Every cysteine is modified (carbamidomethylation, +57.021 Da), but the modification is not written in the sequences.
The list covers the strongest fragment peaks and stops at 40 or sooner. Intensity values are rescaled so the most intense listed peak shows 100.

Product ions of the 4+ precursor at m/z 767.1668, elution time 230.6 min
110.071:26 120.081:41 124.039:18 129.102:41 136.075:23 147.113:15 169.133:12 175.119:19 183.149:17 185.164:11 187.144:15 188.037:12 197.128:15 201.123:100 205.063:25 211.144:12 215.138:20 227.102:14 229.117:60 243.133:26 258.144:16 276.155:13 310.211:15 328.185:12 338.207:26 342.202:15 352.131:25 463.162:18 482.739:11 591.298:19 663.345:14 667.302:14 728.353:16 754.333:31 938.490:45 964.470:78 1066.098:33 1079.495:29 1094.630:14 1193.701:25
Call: DLIEFGM[+15.9949]IPEFVGRLPVVVPLHSLDEK
Estimated confidence: strong
Other contenders: none found
Elemental formula: C142H225N33O40S | Calculated monoisotopic mass: 3064.6307 Da | Precursor error: +2.4 ppm | Matched intensity: 64% | Bonds covered: 8 of 26 | Precursor neutral mass: 3064.638 Da | Residues whose order the peaks leave open: D1-L2, E4-I8, P9-V19, P20-L21, S23-D25
Fragment matches: y1 (147.113); y2 (276.155); y5 (591.298); y6 (728.353); y8 (938.490); y19²⁺ (1066.098); b2 (229.117); b3 (342.202); y1-H2O (129.102); y2-H2O (258.144); a2 (201.123); PV-CO internal (169.133); IP-CO internal (183.149); PV internal (197.128); GM[+15.9949] internal (205.063); IP internal (211.144); IE-CO internal (215.138); PE internal (227.102); IE internal (243.133); LPV internal (310.211); FGM[+15.9949] internal (352.131); PLHSLD internal (663.345); immonium H (110.071); immonium F (120.081)

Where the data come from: The sample was obtained from Homo sapiens. The study profiles proteomes of primary human endothelial cells and fibroblasts activated with interleukin 1-beta, fractionated into secreted, cytoplasmic and nuclear proteins, to define cell type-specific inflammatory signatures. This dataset holds the cytoplasmic fraction of untreated (control) normal human dermal fibroblasts, with biological and technical replicates. The sample: material: primary fibroblasts; treatment: untreated control; extract: cytoplasmic fraction; method: LC-MS/MS data-dependent, Q Exactive, label-free. Protein digestion was performed with trypsin. Precursors were fragmented using HCD.